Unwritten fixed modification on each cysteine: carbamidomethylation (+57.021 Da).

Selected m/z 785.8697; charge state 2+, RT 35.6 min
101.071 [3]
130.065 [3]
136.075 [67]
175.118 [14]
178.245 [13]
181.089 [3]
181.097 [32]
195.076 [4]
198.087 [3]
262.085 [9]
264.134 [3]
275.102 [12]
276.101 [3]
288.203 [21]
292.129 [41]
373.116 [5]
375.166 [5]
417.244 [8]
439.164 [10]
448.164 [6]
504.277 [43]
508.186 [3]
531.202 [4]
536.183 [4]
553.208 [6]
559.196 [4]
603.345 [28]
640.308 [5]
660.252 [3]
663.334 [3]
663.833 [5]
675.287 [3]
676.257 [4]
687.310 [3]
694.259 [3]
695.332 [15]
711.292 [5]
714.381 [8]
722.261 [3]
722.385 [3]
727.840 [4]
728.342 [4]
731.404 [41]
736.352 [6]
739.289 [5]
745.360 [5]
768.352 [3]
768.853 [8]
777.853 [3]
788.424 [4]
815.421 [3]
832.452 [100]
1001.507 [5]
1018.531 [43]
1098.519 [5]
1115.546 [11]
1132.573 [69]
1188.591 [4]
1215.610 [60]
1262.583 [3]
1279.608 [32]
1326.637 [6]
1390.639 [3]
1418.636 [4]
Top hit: YQM(ox)NWTQVSELR - 99%
Elemental formula: C68H103N19O22S | Cleavages seen: 10 of 11 | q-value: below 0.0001
Interpreted peaks:
| m/z | ion |
|---|---|
| 101.071 | immonium Q |
| 136.075 | immonium Y |
| 175.118 | y1 |
| 262.085 | internal M(ox)N |
| 264.134 | a2 |
| 275.102 | b2-NH3 |
| 276.101 | internal QM(ox) |
| 288.203 | y2 |
| 292.129 | b2 |
| 375.166 | b3-CH4SO |
| 417.244 | y3 |
| 439.164 | b3 |
| 448.164 | internal M(ox)NW |
| 504.277 | y4 |
| 536.183 | b4-NH3 |
| 553.208 | b4 |
| 603.345 | y5 |
| 640.308 | y10 2+ |
| 675.287 | b5-CH4SO |
| 695.332 | y11-H2O 2+ |
| 711.292 | a5 |
| 714.381 | y6-NH3 |
| 722.261 | b5-NH3 |
| 731.404 | y6 |
| 739.289 | b5 |
| 815.421 | y7-NH3 |
| 832.452 | y7 |
| 1001.507 | y8-NH3 |
| 1018.531 | y8 |
| 1115.546 | y9-NH3 |
| 1132.573 | y9 |
| 1215.610 | y10-CH4SO |
| 1262.583 | y10-NH3 |
| 1279.608 | y10 |
| 1390.639 | y11-NH3 |

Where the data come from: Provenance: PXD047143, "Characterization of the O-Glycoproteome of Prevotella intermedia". Sample from Prevotella intermedia ATCC 25611 = DSM 20706. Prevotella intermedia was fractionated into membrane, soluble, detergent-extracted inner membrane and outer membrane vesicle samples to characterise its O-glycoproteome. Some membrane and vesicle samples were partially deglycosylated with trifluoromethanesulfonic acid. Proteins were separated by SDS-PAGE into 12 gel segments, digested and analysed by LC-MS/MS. Sample conditions: strain: ATCC 25611. The digestion used trypsin. Instrument used: Orbitrap Fusion Lumos.